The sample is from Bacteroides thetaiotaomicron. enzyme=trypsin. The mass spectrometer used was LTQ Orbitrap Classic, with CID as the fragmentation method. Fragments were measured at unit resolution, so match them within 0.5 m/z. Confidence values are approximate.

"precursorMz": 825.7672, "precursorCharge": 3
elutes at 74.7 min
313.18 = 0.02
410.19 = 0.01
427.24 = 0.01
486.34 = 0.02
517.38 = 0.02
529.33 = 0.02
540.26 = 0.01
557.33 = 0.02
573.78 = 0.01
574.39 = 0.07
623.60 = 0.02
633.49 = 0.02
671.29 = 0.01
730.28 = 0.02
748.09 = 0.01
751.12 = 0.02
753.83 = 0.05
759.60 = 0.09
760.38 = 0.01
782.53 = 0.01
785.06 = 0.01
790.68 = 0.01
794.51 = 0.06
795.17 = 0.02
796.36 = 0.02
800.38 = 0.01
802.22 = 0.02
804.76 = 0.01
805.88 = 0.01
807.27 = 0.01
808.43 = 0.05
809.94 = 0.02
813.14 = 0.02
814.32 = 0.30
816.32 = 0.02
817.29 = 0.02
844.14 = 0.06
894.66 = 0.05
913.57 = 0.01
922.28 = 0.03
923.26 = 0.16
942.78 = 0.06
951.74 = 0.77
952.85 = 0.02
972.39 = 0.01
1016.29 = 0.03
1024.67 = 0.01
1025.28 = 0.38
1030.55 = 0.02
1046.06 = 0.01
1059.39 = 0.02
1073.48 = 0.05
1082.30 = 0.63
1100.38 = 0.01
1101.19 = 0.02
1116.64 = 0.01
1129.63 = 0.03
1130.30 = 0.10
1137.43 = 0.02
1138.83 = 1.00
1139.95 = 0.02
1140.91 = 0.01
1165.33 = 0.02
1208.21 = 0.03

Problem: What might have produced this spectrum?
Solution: AQLNFGGTVENVVIRDEFPLEK
Match probability: 99%

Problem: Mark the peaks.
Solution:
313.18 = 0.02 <b3>
410.19 = 0.01 <unassigned>
427.24 = 0.01 <unassigned>
486.34 = 0.02 <y4>
517.38 = 0.02 <unassigned>
529.33 = 0.02 <unassigned>
540.26 = 0.01 <unassigned>
557.33 = 0.02 <unassigned>
573.78 = 0.01 <unassigned>
574.39 = 0.07 <b5>
623.60 = 0.02 <y10(2+)>
633.49 = 0.02 <unassigned>
671.29 = 0.01 <unassigned>
730.28 = 0.02 <unassigned>
748.09 = 0.01 <unassigned>
751.12 = 0.02 <unassigned>
753.83 = 0.05 <unassigned>
759.60 = 0.09 <y20(3+)>
760.38 = 0.01 <unassigned>
782.53 = 0.01 <unassigned>
785.06 = 0.01 <unassigned>
790.68 = 0.01 <unassigned>
794.51 = 0.06 <y13(2+)>
795.17 = 0.02 <unassigned>
796.36 = 0.02 <unassigned>
800.38 = 0.01 <unassigned>
802.22 = 0.02 <y21(3+)>
804.76 = 0.01 <unassigned>
805.88 = 0.01 <unassigned>
807.27 = 0.01 <unassigned>
808.43 = 0.05 <unassigned>
809.94 = 0.02 <unassigned>
813.14 = 0.02 <unassigned>
814.32 = 0.30 <unassigned>
816.32 = 0.02 <unassigned>
817.29 = 0.02 <unassigned>
844.14 = 0.06 <y14(2+)>
894.66 = 0.05 <y15(2+)>
913.57 = 0.01 <unassigned>
922.28 = 0.03 <b17(2+)>
923.26 = 0.16 <y16(2+)>
942.78 = 0.06 <unassigned>
951.74 = 0.77 <y17(2+)>
952.85 = 0.02 <unassigned>
972.39 = 0.01 <unassigned>
1016.29 = 0.03 <unassigned>
1024.67 = 0.01 <unassigned>
1025.28 = 0.38 <y18(2+)>
1030.55 = 0.02 <unassigned>
1046.06 = 0.01 <unassigned>
1059.39 = 0.02 <unassigned>
1073.48 = 0.05 <unassigned>
1082.30 = 0.63 <y19(2+)>
1100.38 = 0.01 <unassigned>
1101.19 = 0.02 <unassigned>
1116.64 = 0.01 <unassigned>
1129.63 = 0.03 <unassigned>
1130.30 = 0.10 <unassigned>
1137.43 = 0.02 <unassigned>
1138.83 = 1.00 <y20(2+)>
1139.95 = 0.02 <unassigned>
1140.91 = 0.01 <unassigned>
1165.33 = 0.02 <b21(2+)>
1208.21 = 0.03 <unassigned>